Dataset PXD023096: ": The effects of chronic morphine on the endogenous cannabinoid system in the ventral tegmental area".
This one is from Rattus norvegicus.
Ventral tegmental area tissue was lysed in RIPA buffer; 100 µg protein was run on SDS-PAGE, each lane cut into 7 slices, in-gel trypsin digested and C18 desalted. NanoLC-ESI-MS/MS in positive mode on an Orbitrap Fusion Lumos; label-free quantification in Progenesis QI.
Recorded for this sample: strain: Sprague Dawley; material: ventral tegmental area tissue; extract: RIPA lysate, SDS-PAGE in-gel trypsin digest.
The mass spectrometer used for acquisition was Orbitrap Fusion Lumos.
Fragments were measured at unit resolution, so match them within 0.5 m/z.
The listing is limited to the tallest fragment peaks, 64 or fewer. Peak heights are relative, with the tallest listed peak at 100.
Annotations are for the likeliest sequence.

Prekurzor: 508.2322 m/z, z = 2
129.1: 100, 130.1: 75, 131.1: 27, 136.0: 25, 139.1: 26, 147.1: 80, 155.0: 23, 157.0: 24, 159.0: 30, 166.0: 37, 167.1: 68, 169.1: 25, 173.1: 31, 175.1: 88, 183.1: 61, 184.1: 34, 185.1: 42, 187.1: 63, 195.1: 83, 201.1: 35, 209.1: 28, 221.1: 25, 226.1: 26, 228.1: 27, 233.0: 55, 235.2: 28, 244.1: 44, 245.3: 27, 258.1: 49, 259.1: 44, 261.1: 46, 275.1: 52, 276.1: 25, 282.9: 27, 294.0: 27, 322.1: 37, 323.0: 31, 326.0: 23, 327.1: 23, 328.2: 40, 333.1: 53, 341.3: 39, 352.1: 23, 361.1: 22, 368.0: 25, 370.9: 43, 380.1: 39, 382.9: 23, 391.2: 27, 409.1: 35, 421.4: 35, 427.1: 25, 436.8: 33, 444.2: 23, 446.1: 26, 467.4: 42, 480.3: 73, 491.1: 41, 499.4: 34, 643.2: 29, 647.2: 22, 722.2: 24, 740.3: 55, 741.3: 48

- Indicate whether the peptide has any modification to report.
  Yes - oxidation on M2.

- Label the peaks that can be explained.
  y1-18 at 129.1 | Imm-Y at 136.0 | y1 at 147.1 | b2-18 at 258.1 | b2 or y2 at 276.1 | y3 at 333.1 | y6^2 at 370.9 | y7^2 at 444.2 | y4 at 480.3 | precursor-18^2 at 499.4 | y5 at 643.2 | y6 or b6 at 740.3

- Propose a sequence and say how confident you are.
  QM(+15.99)PYFGEK
Chance of being right: 99%

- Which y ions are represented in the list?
  y1, y3, y4, y5, y6 and y7.

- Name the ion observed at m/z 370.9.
  At m/z 370.9 the ion is y6^2, which denotes the last 6 residues (PYFGEK), charge 2+.

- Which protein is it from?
  Unconventional myosin-Ie (Myo1e, Q63356), residues 64 to 71.